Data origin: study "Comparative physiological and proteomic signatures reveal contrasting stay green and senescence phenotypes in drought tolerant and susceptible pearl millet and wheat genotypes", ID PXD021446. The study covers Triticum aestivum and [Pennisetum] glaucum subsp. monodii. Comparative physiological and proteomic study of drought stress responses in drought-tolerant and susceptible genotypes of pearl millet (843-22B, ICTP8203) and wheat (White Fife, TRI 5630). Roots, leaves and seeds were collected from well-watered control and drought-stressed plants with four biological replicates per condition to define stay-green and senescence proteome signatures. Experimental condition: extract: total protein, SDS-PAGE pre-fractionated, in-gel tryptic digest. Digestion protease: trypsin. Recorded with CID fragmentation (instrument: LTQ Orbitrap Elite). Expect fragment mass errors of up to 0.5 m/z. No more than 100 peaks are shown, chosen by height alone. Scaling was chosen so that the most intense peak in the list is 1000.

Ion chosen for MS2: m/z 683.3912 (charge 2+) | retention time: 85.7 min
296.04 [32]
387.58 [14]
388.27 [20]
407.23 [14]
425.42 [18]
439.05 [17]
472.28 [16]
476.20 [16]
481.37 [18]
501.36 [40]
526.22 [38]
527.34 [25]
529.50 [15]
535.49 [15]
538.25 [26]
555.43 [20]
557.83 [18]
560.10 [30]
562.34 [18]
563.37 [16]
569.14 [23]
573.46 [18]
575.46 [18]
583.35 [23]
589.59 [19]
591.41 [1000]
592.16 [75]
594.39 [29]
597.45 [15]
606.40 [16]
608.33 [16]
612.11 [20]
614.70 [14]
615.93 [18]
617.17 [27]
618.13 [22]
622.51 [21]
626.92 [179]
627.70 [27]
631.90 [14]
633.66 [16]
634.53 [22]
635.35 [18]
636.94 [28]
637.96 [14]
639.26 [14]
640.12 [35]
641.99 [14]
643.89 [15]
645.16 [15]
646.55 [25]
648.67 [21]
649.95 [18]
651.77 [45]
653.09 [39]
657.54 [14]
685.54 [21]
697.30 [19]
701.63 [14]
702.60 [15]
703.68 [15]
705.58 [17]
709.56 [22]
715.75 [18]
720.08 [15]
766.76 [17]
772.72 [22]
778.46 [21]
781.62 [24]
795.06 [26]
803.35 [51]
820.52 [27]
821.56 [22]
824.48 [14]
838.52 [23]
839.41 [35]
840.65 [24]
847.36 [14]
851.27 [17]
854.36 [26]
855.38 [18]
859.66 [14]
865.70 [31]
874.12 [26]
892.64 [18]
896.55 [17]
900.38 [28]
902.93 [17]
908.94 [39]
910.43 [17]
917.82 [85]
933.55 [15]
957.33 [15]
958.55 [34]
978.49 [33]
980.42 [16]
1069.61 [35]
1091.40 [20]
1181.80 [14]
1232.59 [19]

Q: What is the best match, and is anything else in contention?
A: [Acetyl]-AAPPSQASLLLQK - 98%

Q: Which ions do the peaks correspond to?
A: 501.36 = y4; 591.41 = y11++; 594.39 = b6; 626.92 = y12++; 978.49 = b10

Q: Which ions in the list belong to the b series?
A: b6 and b10.

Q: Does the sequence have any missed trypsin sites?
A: None were missed.

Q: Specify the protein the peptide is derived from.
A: E2 ubiquitin-conjugating enzyme (CFC21_007674, A0A9R1DEL5, Triticum aestivum), residues 2 to 14; the same sequence is also encoded elsewhere (other genes: 1).